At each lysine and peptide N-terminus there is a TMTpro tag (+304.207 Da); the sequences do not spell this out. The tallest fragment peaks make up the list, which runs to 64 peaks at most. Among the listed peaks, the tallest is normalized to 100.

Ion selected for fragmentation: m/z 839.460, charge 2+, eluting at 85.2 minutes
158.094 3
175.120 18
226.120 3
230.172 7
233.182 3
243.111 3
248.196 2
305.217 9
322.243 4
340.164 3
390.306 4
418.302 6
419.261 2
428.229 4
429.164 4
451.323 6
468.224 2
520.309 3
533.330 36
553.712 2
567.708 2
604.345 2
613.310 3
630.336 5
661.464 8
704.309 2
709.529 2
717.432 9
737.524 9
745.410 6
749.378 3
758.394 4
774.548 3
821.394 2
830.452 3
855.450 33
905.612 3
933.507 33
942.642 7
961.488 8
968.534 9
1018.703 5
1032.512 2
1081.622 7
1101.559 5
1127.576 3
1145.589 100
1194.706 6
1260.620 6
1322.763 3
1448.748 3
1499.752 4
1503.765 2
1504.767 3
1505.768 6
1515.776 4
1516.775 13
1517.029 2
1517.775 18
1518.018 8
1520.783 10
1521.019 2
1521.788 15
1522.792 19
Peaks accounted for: 158.094: y1-NH3; 175.120: y1; 305.217: tag ion; 390.306: a1; 418.302: b1; 429.164: int(PDSE); 533.330: b2; 604.345: y6; 717.432: y7; 745.410: b4; 830.452: precursor-H2O^2; 933.507: y9; 961.488: b6; 1127.576: y11-H2O; 1260.620: y12
ID: LDPDSEIATTGVR
Assignment confidence: 99%
Mods: only the fixed ones | Formula: C65[13C]7H121N17[15N]2O26 | Calculated monoisotopic mass: 1676.8906 Da | Matched intensity: 28% | Bonds covered: 6 of 12 | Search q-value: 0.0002 | Observed mass: 1676.905 Da | Order not fixed by the main ion series: P3-D4, S5-E6, A8-V12

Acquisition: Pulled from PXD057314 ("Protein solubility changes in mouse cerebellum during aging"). The specimen is from Mus musculus. Sample conditions: run type: fraction series; material: cerebellum; fraction: 42. Proteins were cut into peptides with trypsin. Run on Orbitrap Exploris 480, fragmented with HCD.